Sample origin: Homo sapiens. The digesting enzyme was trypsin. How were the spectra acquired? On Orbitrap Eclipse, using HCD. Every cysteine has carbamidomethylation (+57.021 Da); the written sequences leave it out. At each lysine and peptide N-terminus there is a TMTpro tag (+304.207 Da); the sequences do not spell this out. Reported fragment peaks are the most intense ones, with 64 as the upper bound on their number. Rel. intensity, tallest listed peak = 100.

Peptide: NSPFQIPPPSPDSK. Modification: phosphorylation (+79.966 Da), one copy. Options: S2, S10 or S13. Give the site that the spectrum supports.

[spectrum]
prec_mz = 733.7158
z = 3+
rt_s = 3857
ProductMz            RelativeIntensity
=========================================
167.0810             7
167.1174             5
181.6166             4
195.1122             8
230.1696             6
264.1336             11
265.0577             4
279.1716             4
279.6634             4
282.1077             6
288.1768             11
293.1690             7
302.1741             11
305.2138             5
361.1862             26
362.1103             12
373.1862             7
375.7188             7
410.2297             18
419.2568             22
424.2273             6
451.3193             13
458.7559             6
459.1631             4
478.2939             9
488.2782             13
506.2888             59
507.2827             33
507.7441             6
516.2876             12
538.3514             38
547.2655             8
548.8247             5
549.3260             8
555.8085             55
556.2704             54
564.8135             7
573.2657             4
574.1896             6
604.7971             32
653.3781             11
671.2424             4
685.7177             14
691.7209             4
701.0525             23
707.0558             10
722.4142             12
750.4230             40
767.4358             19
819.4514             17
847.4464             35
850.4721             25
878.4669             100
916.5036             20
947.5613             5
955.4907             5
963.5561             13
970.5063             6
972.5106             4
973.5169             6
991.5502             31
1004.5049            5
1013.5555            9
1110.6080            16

There is a fit between y4++ at 375.7188, y2 at 538.3514 and y3 at 653.3781 and S10, and none between y4++ at 375.7188, y2 at 538.3514 and y3 at 653.3781 and S13. The ions b2 at 506.2888, y7++ at 556.2704 and b5 at 878.4669 fit S10 and not S2. The position is S10, as in NSPFQIPPPS[+79.9663]PDSK.

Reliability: 0.99
Peak annotations:
ion	m/z
b5	878.4669
b2	506.2888
y8-H3PO4++	555.8085
y7++	556.2704
y2	538.3514
y7-H3PO4++	507.2827
y8++	604.7971
b6	991.5502
a5	850.4721
parent-H3PO4+++	701.0525
b1	419.2568
y6-H3PO4	916.5036
y5-H3PO4++	410.2297
y5-H3PO4	819.4514
y8-H3PO4	1110.6080
a6	963.5561
y1	451.3193
b2-H2O	488.2782
int PPS[+79.9663]	362.1103
y3	653.3781
a2	478.2939
y7-H3PO4	1013.5555
y7-H2O++	547.2655
int PP	195.1122
int PFQ	373.1862
y4++	375.7188
y6-H3PO4++	458.7559
y6++	507.7441
int PPS[+79.9663]PD	574.1896
int PP-CO	167.1174
tag ion	305.2138
int PS[+79.9663]	265.0577
int PPPS[+79.9663]	459.1631
int PPPS[+79.9663]PD	671.2424